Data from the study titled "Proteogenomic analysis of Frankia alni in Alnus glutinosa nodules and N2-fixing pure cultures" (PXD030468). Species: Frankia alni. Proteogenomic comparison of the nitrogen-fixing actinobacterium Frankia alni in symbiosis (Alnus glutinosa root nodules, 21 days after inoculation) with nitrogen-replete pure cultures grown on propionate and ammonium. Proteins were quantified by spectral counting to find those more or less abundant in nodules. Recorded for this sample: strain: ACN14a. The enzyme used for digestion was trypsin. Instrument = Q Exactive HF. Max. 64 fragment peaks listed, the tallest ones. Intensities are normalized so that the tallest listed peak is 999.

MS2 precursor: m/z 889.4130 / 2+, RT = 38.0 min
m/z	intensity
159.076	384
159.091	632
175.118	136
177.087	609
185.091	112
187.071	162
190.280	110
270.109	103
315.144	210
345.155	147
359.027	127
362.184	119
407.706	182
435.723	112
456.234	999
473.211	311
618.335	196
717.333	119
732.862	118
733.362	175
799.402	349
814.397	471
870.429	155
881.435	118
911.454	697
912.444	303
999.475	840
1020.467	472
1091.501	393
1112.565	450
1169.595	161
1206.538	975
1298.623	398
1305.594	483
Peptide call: TGWQVDAGTEDWKER
Confidence in the match: 0.99
Molecular formula: C77H112N22O27 | Calculated monoisotopic mass: 1776.8067 Da | Matched intensity: 39% | Backbone bonds with an ion: 9 of 14 | From protein: DNA-directed RNA polymerase subunit beta (rpoB, Q0RRT0) | Taxon: Frankia alni | Measured neutral mass: 1776.811 Da
Ion assignments:
- b2, 159.076
- immonium W, 159.091
- y1, 175.118
- b3, 345.155
- b4, 473.211
- y4, 618.335
- y12(2+), 717.333
- y5, 733.362
- y8, 1020.467
- y9, 1091.501
- y10, 1206.538
- y11, 1305.594
Likely interfering peptide: RTVAQQDAELGETTEATEEAGAASASA, charge 3, m/z 888.75; its peaks: y2 177.087, b7 799.402, b9 999.475, b10 1112.565, b12 1298.623